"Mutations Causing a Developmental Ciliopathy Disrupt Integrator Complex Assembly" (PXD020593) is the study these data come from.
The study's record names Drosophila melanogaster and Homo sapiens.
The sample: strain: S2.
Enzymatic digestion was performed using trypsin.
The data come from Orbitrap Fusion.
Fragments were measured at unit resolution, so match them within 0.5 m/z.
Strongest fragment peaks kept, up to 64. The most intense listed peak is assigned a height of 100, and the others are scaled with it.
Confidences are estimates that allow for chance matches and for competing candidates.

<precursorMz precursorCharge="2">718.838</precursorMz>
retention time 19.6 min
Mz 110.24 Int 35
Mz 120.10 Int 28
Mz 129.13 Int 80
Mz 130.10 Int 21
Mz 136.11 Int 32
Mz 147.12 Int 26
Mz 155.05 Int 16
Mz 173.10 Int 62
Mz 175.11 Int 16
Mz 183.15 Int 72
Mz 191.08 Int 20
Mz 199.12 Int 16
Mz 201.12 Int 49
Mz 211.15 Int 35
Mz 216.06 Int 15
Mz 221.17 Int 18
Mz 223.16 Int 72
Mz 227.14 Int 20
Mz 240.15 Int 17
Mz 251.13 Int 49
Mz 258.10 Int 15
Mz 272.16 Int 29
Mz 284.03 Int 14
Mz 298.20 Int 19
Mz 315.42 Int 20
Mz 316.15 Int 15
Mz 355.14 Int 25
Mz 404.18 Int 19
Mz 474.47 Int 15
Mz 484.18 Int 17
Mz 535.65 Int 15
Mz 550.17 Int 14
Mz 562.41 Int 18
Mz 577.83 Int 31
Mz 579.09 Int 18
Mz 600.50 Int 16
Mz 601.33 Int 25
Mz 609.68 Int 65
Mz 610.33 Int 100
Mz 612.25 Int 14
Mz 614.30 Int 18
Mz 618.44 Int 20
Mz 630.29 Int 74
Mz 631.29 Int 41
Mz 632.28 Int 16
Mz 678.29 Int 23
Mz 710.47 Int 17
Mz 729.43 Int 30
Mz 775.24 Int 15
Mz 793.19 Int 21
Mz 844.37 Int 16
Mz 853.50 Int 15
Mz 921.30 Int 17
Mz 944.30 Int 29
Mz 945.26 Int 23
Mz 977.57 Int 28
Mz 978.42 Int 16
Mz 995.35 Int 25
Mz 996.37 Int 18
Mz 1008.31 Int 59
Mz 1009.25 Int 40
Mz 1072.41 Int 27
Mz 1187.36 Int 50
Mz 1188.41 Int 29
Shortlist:
  FAPLSQDQMM[Oxidation]PR (tentative, 50%)
  FAPLSQDQM[Oxidation]MPR (tentative, 45%)
Protein: Activator 1 subunit 5 (RfC3, Q9VKW3) | Location: 165-176 | Protein's organism: Drosophila melanogaster | Measured neutral mass: 1435.661 Da
Identified fragments under the best match:
175.11	y1
191.08	a2
201.12	b2-H2O
272.16	y2
298.20	b3-H2O
316.15	b3
550.17	y4
609.68	y10++
678.29	y5
775.24	y6-H2O
793.19	y6
921.30	y7
1008.31	y8
1009.25	y8 13C